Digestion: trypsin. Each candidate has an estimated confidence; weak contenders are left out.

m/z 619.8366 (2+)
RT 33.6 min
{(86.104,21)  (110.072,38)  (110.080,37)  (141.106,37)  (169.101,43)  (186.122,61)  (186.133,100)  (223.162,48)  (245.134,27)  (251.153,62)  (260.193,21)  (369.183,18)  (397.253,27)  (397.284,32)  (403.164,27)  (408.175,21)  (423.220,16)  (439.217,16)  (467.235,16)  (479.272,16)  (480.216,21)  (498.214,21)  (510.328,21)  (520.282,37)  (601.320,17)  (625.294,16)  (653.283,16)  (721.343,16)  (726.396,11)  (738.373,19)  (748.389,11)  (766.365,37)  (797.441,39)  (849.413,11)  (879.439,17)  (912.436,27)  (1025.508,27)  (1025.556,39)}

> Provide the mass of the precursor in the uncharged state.
1237.659 Da = 2 × (m/z − 1.00728).

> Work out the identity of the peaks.
260.193: y2 +LK
397.253: y3 +H
510.328: y4 +I
726.396: y6 +TD
797.441: y7 +A
912.436: y8 +D
1025.556: y9 +L
186.122: a2
110.072: immonium H

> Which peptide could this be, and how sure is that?
NVLDATDIHLK
Assignment confidence: high

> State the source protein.
Flagellar assembly protein FliH (B0X41_00695, A0AB36KE81, Helicobacter pylori), residues 187 to 197 (shared; other genes: 16).